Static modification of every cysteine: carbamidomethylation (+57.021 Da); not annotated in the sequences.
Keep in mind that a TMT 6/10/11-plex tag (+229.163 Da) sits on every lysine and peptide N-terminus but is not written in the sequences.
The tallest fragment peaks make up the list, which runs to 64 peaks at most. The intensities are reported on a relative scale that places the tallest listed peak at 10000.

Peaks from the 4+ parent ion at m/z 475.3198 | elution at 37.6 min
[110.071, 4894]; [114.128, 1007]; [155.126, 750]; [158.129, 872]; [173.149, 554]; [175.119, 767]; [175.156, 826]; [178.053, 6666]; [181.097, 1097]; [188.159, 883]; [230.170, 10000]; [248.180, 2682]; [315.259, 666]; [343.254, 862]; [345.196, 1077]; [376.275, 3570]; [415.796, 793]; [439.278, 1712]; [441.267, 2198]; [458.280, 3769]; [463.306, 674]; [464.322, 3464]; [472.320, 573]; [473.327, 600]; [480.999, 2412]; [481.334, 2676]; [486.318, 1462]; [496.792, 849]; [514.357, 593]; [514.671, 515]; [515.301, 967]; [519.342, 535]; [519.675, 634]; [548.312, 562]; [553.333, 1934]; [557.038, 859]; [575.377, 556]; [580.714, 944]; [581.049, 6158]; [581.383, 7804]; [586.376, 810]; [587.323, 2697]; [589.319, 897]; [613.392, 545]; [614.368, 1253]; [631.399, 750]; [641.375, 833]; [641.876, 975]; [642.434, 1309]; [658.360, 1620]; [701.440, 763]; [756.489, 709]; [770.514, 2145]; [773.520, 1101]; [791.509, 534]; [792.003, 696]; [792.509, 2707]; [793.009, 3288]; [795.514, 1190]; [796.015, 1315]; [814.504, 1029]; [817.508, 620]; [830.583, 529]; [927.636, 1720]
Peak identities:
| m/z | ion |
|---|---|
| 230.170 | tag ion |
| 458.280 | b2+ |
| 376.275 | y1+ |
| 464.322 | y4++ |
| 481.334 | y7+++ iso1 |
| 480.999 | y7+++ |
| 927.636 | y4+ |
| 486.318 | b5++ |
| 614.368 | b4+ |
| 515.301 | b3+ |
| 343.254 | b1+ |
| 586.376 | a4+ |
| 415.796 | y3++ |
| 315.259 | a1+ |
| 519.675 | y8+++ iso1 |
| 519.342 | y8+++ |
| 830.583 | y3+ |
Call: LDGVKPPKK
Confidence: firm
PTMs: only the fixed ones
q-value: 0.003

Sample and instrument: Proteins were proteolysed with trypsin.